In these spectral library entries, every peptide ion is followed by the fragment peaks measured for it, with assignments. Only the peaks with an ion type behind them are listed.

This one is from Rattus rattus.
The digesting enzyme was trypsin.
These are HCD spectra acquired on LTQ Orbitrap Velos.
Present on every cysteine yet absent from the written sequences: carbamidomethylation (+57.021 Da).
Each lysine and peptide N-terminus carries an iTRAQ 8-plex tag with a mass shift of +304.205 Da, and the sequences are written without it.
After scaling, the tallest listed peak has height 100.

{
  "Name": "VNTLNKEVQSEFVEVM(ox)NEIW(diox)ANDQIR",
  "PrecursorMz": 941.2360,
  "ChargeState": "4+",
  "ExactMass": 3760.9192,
  "mzs": [102.055, 175.119, 198.087, 201.124, 216.099, 226.083, 229.118, 244.093, 262.086, 288.204, 305.211, 391.129, 404.278, 416.262, 518.322, 531.286, 619.370, 639.899, 645.328, 646.340, 704.421, 716.368, 732.453, 753.955, 817.985, 852.497, 861.503, 917.022, 917.410, 926.023, 934.438, 999.556, 1047.522, 1049.085, 1113.611, 1176.564, 1290.602],
  "intensities": [12, 44, 13, 12, 15, 13, 19, 22, 35, 15, 24, 27, 52, 53, 22, 21, 14, 28, 42, 14, 61, 66, 11, 67, 59, 11, 13, 20, 58, 100, 81, 69, 74, 19, 52, 10, 16],
  "annotation": ["imm E", "y1+", "internal NT-H2O", "internal EV-CO", "internal NT", "internal NE-H2O", "internal EV", "internal NE", "internal M(ox)N", "y2+", "tag ion", "internal M(ox)NE", "b1+", "y3+", "b2+", "y4+", "b3+", "b6++", "y5+", "y5+ isotope", "b7++", "y6+", "b4+", "b8++", "b9++", "b10-H2O++", "b10++", "b11-H2O++", "y7-NH3+", "b11++", "y7+", "b12++", "y8+", "b13++", "b14++", "y9+", "y10+"]
}
Est. probability: 0.90

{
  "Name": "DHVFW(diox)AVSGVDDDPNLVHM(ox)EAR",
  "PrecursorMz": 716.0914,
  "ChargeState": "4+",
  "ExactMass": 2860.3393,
  "mzs": [110.071, 129.102, 157.097, 175.118, 212.102, 226.118, 231.061, 244.129, 246.156, 279.151, 290.113, 325.187, 328.685, 346.086, 359.156, 366.144, 375.198, 402.219, 420.236, 437.181, 458.235, 465.212, 497.256, 509.774, 511.253, 522.232, 529.301, 541.773, 546.772, 557.294, 595.293, 628.368, 630.817, 656.363, 659.288, 694.361, 758.359, 803.432, 807.445, 871.444, 921.490, 1018.541, 1021.499, 1082.539, 1092.536],
  "intensities": [30, 9, 5, 15, 30, 7, 7, 10, 30, 84, 9, 17, 44, 9, 7, 18, 8, 17, 62, 14, 21, 6, 23, 17, 100, 11, 16, 18, 49, 86, 61, 12, 10, 33, 30, 37, 14, 14, 14, 7, 10, 42, 9, 12, 8],
  "annotation": ["imm H", "internal GV-CO", "internal GV", "y1+", "internal PN", "internal VSG-H2O", "internal DD", "internal VSG", "y2+", "b2++", "internal W(diox)A", "internal PNL", "b3++", "internal DDD", "internal SGVD", "internal FW(diox)", "y3+", "b4++", "b1+", "internal FW(diox)A", "y4-CH4SO+", "internal VFW(diox)", "internal LVHM(ox)", "y9-CH4SO++", "b5++", "y4+", "a2+", "y9++", "b6++", "b2+", "y5-CH4SO+", "a3+", "b8-H2O++", "b3+", "y5+", "y6-CH4SO+", "y6+", "b4+", "y7-CH4SO+", "y7+", "y8-CH4SO+", "y9-CH4SO+", "b5+", "y9+", "b6+"]
}
Est. probability: 0.90

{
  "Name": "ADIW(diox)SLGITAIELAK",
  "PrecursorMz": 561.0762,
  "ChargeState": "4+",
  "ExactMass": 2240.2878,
  "mzs": [102.055, 254.150, 268.165, 272.161, 286.176, 305.209, 343.197, 376.246, 451.315, 491.273, 522.352, 604.359, 635.435, 746.469, 764.479, 822.427, 877.559, 891.448, 909.463, 1004.527, 1022.535, 1061.555, 1079.562],
  "intensities": [12, 25, 8, 8, 6, 12, 10, 25, 88, 100, 72, 35, 27, 8, 23, 21, 8, 21, 16, 6, 8, 10, 23],
  "annotation": ["imm E", "internal GIT-H2O", "internal ITA-H2O", "internal GIT", "internal ITA", "tag ion", "internal GITA", "b1+", "y1+", "b2+", "y2+", "b3+", "y3+", "y4-H2O+", "y4+", "b4+", "y5+", "b5-H2O+", "b5+", "b6-H2O+", "b6+", "b7-H2O+", "b7+"]
}
Est. probability: 0.90